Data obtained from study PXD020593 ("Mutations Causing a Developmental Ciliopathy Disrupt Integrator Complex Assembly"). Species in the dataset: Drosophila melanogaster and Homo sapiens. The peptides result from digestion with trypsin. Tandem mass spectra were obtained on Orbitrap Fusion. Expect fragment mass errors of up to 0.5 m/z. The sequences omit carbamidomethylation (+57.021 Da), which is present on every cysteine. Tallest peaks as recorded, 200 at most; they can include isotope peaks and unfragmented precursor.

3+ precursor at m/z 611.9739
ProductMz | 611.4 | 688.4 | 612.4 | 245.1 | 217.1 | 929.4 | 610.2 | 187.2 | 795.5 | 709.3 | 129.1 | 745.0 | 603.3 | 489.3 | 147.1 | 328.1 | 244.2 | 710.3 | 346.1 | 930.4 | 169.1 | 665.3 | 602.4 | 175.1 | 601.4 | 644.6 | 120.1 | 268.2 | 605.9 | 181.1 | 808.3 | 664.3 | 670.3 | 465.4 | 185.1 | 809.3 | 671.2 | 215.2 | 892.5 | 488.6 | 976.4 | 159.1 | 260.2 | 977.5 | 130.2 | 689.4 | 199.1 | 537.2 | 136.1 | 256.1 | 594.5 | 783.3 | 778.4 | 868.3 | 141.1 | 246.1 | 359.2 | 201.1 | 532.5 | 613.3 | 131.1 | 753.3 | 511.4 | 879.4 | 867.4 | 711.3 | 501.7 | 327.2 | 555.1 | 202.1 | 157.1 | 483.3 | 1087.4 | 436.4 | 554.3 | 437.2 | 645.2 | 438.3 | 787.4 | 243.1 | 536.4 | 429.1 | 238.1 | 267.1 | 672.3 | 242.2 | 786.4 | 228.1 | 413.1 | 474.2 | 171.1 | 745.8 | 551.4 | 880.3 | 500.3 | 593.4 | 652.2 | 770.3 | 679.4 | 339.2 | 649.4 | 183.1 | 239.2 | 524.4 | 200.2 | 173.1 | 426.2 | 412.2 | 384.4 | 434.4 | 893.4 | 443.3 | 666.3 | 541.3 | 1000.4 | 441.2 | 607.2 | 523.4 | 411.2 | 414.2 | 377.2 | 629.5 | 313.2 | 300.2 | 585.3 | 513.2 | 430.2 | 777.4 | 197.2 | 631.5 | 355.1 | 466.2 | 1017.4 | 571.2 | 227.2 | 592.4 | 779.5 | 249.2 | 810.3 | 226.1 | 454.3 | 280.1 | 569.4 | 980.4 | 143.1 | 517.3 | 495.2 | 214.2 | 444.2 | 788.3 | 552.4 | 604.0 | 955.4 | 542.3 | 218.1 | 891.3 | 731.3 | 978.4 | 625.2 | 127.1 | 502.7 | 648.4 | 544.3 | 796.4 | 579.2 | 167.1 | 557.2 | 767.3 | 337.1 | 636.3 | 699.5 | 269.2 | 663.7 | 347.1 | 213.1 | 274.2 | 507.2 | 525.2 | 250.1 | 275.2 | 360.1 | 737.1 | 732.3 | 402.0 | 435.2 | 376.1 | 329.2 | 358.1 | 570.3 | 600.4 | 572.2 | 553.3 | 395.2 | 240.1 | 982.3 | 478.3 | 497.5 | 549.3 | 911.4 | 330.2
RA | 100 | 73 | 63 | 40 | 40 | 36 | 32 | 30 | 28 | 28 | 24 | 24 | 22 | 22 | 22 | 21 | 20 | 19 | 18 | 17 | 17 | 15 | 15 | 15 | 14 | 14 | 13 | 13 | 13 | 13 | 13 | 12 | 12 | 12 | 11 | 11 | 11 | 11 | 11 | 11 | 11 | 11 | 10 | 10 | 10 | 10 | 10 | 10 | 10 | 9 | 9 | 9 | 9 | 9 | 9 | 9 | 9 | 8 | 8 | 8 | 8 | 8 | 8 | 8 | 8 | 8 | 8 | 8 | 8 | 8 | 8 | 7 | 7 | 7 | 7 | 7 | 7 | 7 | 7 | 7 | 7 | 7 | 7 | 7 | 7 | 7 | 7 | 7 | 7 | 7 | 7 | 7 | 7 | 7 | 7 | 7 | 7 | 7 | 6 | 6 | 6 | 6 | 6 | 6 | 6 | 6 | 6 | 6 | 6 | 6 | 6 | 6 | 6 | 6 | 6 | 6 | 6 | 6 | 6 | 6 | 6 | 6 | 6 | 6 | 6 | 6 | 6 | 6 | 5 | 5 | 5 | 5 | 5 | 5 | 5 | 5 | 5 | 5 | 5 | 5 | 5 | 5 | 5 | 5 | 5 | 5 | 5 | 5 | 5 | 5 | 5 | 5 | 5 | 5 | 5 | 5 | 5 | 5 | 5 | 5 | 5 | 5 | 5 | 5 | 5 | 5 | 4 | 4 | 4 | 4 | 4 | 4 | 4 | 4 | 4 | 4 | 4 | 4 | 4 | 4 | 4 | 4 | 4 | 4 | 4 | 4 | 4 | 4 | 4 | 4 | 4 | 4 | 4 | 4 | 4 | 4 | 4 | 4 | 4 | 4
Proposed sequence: DETISSNSAPTKEDVLK
Chance of being right: 99%
Formula: C76H128N20O32 | Matched intensity: 23% | Backbone bonds with an ion: 11 of 16 | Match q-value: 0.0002 | Taxon: Drosophila melanogaster
Annotated peaks: 129.1 [y1-H2O] | 147.1 [y1] | 217.1 [a2] | 242.2 [y2-H2O] | 243.1 [y2-NH3] | 245.1 [b2] | 260.2 [y2] | 328.1 [b3-H2O] | 346.1 [b3] | 359.2 [y3] | 441.2 [b4-H2O] | 465.4 [y8²⁺] | 501.7 [b10²⁺] | 601.4 [y11²⁺] | 603.3 [y5] | 688.4 [y13²⁺] | 731.3 [y6] | 745.0 [y14²⁺] | 795.5 [y15²⁺] | 929.4 [y8] | 930.4 [y8 M+1]